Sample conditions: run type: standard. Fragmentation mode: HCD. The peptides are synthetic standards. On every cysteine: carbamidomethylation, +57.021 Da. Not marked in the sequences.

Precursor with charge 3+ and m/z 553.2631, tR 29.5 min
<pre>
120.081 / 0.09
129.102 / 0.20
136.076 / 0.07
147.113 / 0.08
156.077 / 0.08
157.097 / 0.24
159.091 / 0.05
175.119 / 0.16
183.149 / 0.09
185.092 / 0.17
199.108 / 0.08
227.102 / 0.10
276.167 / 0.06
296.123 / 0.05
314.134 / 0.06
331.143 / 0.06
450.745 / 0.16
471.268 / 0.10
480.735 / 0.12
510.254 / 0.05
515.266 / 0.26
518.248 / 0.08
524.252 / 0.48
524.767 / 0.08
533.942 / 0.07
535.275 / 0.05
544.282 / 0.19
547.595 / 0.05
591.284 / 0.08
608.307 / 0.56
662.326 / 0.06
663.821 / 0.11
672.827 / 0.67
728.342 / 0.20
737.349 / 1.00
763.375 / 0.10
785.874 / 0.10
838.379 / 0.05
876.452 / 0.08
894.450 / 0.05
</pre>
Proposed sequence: SPEEWECLRPAQR, 99%
Modified residues: only the fixed ones | Elemental formula: C70H108N22O23S | Error: -0.2 ppm | Bond coverage: 8 of 12 | Order taken from the database: C7-R9, P10-Q12
Explained peaks: a2 = 157.097 | immonium W = 159.091 | y1 = 175.119 | b2 = 185.092 | PE-CO internal = 199.108 | PE internal = 227.102 | b3-H2O = 296.123 | b3 = 314.134 | y7++ = 450.745 | y4 = 471.268 | y8++ = 515.266 | y12+++ = 524.252 | y9++ = 608.307 | y10-H2O++ = 663.821 | y10++ = 672.827 | y11-H2O++ = 728.342 | y11++ = 737.349 | y12++ = 785.874